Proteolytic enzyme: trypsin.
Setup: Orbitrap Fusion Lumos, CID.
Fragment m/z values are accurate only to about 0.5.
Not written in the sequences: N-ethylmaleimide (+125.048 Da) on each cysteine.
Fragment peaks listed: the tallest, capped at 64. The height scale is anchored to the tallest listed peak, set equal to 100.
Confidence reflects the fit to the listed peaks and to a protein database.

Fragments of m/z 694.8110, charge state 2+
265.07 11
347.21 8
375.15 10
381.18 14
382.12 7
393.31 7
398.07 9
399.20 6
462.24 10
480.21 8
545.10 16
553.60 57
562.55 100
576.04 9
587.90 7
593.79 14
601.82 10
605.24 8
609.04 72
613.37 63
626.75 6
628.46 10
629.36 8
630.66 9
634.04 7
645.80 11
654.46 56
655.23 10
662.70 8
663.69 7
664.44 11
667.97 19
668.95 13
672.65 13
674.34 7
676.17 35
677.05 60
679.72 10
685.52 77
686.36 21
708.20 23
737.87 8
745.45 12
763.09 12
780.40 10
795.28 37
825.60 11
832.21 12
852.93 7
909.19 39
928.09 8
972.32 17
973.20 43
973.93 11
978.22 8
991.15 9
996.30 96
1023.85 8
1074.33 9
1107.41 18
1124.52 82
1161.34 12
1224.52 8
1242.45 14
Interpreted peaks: 381.18 is y3+ +YAK, 609.04 is y4+ +C, 708.20 is y5+ +V, 795.28 is y6+ +S, 398.07 is y6++, 909.19 is y7+ +N, 996.30 is y8+ +S, 1124.52 is y9+ +Q, 562.55 is y9++, 613.37 is y10++ +T, 265.07 is b2+ +YT, 480.21 is b4+ +QS, 780.40 is b7+ +NSV, 1242.45 is b10+ +CYA, 978.22 is y8-H2O+, 1107.41 is y9-NH3+, 375.15 is b3-H2O+, 462.24 is b4-H2O+, 576.04 is b5-H2O+, 763.09 is b7-NH3+, 991.15 is b8-NH3+, 1224.52 is b10-H2O+, 685.52 is prec-H2O++
Rank 1: YTQSNSVCYAK (0.99)
Modifications: only the fixed ones; Elemental formula: C60H89N15O21S; Calculated monoisotopic mass: 1387.6078 Da; Share of listed intensity explained: 54%; Organism: Mus musculus; Order taken from the database: Y9-A10